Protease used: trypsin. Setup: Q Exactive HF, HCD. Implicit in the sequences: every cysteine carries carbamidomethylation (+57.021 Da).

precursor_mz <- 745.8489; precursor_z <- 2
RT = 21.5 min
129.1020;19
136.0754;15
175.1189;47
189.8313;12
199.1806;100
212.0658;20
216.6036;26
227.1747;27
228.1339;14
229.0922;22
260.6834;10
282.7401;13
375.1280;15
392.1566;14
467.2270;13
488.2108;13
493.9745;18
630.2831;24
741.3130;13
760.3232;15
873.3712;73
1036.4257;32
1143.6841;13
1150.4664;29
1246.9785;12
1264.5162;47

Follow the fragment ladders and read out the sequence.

Precursor m/z = 745.8489, charge = 2+, neutral mass = 1489.683 Da.

Stepping through the y ions from the C-terminus, beginning from water plus a proton (19.018):
y1 175.1189: +156.1011 = R
y3 467.2270: +292.1081 = maybe E + Y; order not shown
y4 630.2831: +163.0561 = Y
y6 873.3712: +243.0881 = maybe D + Q, or E + N, or G + W; order not shown
y7 1036.4257: +163.0545 = Y
y8 1150.4664: +114.0407 = N
y9 1264.5162: +114.0498 = N
Gap between the last y ion and the whole peptide (MH+): 226.17 = tentatively L/I + L/I

Putting the steps together: [gap 226.17]NNY[gap 243.0881]Y[gap 292.1081]R. This is not a full sequence.

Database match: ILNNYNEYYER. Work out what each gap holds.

226.17 = IL (calculated 226.168)
243.0881 = NE (calculated 243.086)
292.1081 = YE (calculated 292.106)
Peptide mass: 1489.684 Da (calculated).

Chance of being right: 99%
Identified fragments: {"y1+": 175.1189, "y3+": 467.2270, "y4+": 630.2831, "y6+": 873.3712, "y7+": 1036.4257, "y8+": 1150.4664, "y9+": 1264.5162, "b2+": 227.1747, "y5-H2O+": 741.3130, "a2+": 199.1806, "int. LN": 228.1339, "int. NN": 229.0922, "int. NNY": 392.1566, "imm. Y": 136.0754}